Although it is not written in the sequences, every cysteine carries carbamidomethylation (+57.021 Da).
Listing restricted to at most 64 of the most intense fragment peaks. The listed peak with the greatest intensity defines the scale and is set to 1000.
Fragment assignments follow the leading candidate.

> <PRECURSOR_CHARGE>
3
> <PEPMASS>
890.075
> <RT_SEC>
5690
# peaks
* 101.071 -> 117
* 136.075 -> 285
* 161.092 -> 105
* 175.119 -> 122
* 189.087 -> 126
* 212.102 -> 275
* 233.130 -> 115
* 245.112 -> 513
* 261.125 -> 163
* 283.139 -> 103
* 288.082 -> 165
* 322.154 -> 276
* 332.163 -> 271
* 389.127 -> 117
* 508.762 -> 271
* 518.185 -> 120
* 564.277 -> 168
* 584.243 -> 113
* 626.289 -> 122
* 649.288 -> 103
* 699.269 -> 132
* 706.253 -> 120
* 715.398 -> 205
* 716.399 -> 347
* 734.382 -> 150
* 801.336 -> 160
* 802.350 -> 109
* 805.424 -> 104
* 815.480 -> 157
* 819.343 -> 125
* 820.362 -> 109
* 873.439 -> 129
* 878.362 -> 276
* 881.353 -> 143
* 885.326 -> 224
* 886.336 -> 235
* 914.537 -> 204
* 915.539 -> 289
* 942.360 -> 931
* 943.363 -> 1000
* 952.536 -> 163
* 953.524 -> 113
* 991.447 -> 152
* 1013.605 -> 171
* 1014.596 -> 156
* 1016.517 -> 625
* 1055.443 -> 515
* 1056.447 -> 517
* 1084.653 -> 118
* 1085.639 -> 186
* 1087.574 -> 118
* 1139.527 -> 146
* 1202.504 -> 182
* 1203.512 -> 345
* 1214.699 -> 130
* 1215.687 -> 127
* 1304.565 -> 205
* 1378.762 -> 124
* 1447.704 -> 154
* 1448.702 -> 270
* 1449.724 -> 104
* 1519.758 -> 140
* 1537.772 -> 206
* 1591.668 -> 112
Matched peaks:
y5 564.277
y7 +GL 734.382
y8 +A 805.424
y10 +PN 1016.517
y10 2+ 508.762
y11 +A 1087.574
b5 626.289
imm(Q) 101.071
imm(Y) 136.075
Assignment: LDPNWNGGDYYTGQAPNAGLAQAM(+15.99)K
Estimated probability: 0.90
Elemental formula: C116H170N32O39S
Monoisotopic mass: 2667.2024 Da
Matched intensity: 14%
Cleavages seen: 6 of 24
Source protein: Probable acyltransferase (metX, Q1M812)
Position in protein: 218-242
Taxon: Rhizobium johnstonii
Observed mass: 2667.203 Da
Order not shown by the fragments: L1-W5, N6-Q14, P16-N17, G19-L20, A21-K25

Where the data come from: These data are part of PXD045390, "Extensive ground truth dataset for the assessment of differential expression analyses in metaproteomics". Protein cleavage by trypsin. Instrument and fragmentation method: Orbitrap Exploris 480, HCD.